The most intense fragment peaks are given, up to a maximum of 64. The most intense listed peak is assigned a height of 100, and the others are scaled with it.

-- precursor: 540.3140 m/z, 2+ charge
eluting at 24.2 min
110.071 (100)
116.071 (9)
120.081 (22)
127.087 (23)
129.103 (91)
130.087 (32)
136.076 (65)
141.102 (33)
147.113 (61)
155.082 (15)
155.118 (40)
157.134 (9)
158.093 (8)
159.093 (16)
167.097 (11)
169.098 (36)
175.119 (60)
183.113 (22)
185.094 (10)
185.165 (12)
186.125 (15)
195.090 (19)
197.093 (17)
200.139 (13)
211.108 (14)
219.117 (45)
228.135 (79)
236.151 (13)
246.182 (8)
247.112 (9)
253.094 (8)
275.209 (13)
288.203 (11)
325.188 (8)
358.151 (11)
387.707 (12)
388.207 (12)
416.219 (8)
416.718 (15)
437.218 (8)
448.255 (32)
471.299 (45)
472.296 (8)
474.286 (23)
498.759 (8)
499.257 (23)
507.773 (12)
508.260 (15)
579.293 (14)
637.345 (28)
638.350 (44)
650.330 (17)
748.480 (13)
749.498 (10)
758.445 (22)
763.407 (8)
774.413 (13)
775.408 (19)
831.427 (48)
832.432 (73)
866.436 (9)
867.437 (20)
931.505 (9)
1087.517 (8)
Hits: {"LAHDVLNAVK": "99%"}
Modifications: none | Molecular formula: C48H82N14O14 | Error: -0.0 ppm | Neutral mass: 1078.613 Da
Explained peaks: 110.071 is H immonium, 129.103 is y1-H2O, 130.087 is y1-NH3, 147.113 is y1, 157.134 is a2, 246.182 is y2, 325.188 is b6++, 437.218 is b4, 448.255 is y8++, 758.445 is y7, 763.407 is b7

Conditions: The peptides result from digestion with trypsin. How were the ions fragmented? By HCD.